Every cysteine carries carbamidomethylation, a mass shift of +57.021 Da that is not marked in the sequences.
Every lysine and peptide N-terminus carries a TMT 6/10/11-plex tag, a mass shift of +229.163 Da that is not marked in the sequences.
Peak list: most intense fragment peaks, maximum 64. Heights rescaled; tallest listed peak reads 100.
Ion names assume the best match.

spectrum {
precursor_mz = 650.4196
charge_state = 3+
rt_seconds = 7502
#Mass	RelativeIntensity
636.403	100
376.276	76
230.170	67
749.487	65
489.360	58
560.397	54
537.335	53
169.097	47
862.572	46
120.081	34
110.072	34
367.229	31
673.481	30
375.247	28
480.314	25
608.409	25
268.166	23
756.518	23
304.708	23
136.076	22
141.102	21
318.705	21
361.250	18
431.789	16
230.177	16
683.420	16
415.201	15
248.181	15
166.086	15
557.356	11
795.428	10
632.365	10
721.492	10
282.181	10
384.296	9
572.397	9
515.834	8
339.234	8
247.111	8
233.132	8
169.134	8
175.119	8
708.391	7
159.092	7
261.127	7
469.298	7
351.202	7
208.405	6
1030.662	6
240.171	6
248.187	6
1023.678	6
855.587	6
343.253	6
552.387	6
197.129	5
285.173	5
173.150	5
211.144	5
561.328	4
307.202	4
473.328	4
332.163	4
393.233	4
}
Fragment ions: [(110.072, "H immonium"), (141.102, "int(PA-28)"), (169.097, "int(PA)"), (211.144, "int(LP)"), (230.170, "whole tag"), (233.132, "int(M[+15.9949]L-28)"), (247.111, "int(VM[+15.9949])"), (261.127, "int(M[+15.9949]L)"), (268.166, "int(PAV)"), (282.181, "int(LPA)"), (318.705, "b4^2"), (332.163, "int(M[+15.9949]LA)"), (339.234, "a1"), (367.229, "b1"), (375.247, "b5^2"), (376.276, "y1"), (415.201, "int(PAVM[+15.9949])"), (431.789, "b6^2"), (480.314, "b2"), (489.360, "y2"), (515.834, "b8^2"), (537.335, "b3"), (560.397, "y3"), (608.409, "a4"), (636.403, "b4"), (673.481, "y4"), (721.492, "a5"), (749.487, "b5"), (756.518, "y5-64"), (855.587, "y6-64"), (862.572, "b6"), (1023.678, "y8-64"), (1030.662, "b8")]
Putative peptide: HLGVILPAVM[+15.9949]LALK (almost certain)
PTMs: oxidation on M10
Elemental formula: C86[13C]8H163N19[15N]2O20S
Theoretical neutral mass: 1948.2313 Da
Precursor error: +2.9 ppm
Matched intensity: 75%
Protein match: Stalled ribosome sensor GCN1 (GCN1, Q92616)
Species: Homo sapiens
Precursor neutral mass: 1948.237 Da
Residues whose order the peaks leave open: P7-A8, V9-M10

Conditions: Organism(s): Homo sapiens. The sample: run type: fraction series; material: cells; fraction: 8. Enzyme: trypsin. Tandem mass spectra were obtained on Q Exactive HF by means of HCD fragmentation.